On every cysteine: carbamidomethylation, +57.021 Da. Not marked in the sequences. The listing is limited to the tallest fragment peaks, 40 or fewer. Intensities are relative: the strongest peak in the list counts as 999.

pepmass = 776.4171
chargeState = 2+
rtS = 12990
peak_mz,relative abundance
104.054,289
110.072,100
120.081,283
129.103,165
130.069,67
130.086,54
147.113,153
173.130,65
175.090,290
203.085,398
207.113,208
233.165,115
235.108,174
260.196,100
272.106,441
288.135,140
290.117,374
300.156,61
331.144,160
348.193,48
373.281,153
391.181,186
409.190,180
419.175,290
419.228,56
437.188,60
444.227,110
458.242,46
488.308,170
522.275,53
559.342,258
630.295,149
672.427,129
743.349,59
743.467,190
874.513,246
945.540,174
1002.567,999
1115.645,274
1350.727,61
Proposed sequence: unassigned

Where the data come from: Protease: trypsin. Instrument used: Q Exactive.